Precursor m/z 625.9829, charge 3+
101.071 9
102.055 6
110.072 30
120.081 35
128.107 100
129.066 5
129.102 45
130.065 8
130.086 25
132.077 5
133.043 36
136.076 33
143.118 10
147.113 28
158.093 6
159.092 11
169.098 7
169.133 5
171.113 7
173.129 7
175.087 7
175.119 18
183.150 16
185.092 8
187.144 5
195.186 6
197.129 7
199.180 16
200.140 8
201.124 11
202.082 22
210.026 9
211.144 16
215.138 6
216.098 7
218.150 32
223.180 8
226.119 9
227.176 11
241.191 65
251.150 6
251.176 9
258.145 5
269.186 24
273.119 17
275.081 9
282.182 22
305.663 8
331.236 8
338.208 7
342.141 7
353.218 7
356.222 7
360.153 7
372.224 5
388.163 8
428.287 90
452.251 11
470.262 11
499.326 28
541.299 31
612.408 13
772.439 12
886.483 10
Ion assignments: 147.11 (y1 +K), 218.15 (y2 +A), 331.24 (y3 +L), 428.29 (y4 +P), 499.33 (y5 +A), 612.41 (y6 +L), 772.44 (y7 +C[+57.0215]), 886.48 (y8 +N), 269.19 (b2 +[+42.0106]-II), 356.22 (b3 +S), 470.26 (b4 +N), 541.30 (b5 +A), 129.10 (y1-H2O), 130.09 (y1-NH3), 200.14 (y2-H2O), 201.12 (y2-NH3), 251.18 (b2-H2O), 338.21 (b3-H2O), 452.25 (b4-H2O), 128.11 (a1), 241.19 (a2), 169.10 (internal AP), 183.15 (internal PL-CO), 202.08 (internal SN), 211.14 (internal PL), 216.10 (internal TN), 273.12 (internal SNA), 275.08 (internal NC[+57.0215]), 282.18 (internal LAP), 353.22 (internal APLA), 360.15 (internal SNAS), 388.16 (internal NC[+57.0215]L), 133.04 (immonium C(cam))
Rank 1: [+42.0106]-IISNASC[+57.0215]TTNC[+57.0215]LAPLAK [0.99]
PTMs: acetylation on the N-terminus, carbamidomethylation on C7 and carbamidomethylation on C11 | Theoretical neutral mass: 1874.9230 Da | Precursor error: +2.1 ppm | Explained intensity: 70% | Bonds covered: 12 of 16 | Species: Homo sapiens

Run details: Organism(s): Homo sapiens. Experimental condition: material: ejaculated spermatozoa. Peptides were produced with trypsin as the protease. The spectra were recorded with HCD fragmentation.